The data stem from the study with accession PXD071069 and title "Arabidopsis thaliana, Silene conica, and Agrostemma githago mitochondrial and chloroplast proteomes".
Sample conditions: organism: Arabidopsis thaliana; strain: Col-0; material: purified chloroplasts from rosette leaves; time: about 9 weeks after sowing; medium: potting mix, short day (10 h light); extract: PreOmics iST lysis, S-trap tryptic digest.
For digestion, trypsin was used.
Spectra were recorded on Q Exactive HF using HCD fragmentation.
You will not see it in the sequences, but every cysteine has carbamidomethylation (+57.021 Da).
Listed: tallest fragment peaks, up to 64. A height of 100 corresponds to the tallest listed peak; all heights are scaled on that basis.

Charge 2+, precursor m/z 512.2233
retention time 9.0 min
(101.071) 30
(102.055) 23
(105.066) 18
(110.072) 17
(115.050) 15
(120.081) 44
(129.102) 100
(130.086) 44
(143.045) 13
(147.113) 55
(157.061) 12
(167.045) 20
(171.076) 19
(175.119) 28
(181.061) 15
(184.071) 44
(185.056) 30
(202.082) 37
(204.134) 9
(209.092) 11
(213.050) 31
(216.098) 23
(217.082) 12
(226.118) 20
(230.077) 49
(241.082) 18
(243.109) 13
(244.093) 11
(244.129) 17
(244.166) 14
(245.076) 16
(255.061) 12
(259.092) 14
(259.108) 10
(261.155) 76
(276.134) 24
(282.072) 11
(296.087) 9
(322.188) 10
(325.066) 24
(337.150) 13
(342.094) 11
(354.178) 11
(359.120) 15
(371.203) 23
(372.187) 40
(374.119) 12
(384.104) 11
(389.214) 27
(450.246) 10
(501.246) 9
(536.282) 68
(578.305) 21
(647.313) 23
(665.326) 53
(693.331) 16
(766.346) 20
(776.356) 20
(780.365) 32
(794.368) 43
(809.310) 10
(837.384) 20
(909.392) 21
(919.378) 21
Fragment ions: 101.071 = imm. Q | 102.055 = imm. E | 120.081 = imm. F | 129.102 = y(1)-H2O | 130.086 = y(1)-NH3 | 147.113 = y(1) | 202.082 = a(2) | 213.050 = b(2)-NH3 | 217.082 = internal-DE-CO | 230.077 = b(2) | 241.082 = internal-EE-H2O | 243.109 = internal-QN | 244.129 = y(2)-NH3 | 245.076 = internal-DE | 259.092 = internal-EE | 261.155 = y(2) | 276.134 = internal-FQ | 342.094 = b(3)-NH3 | 359.120 = b(3) | 371.203 = y(3)-H2O | 372.187 = y(3)-NH3 | 374.119 = internal-DEE | 389.214 = y(3) | 536.282 = y(4) | 647.313 = y(5)-H2O | 665.326 = y(5) | 776.356 = y(6)-H2O | 794.368 = y(6) | 909.392 = y(7)
Proposed sequence: NDEEFQNK - 99%
PTMs: none | Molecular formula: C42H62N12O18 | Mass error: +1.5 ppm | Matched intensity: 62% | Bond coverage: 7 of 7 | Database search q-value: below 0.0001 | Residues whose order the peaks leave open: none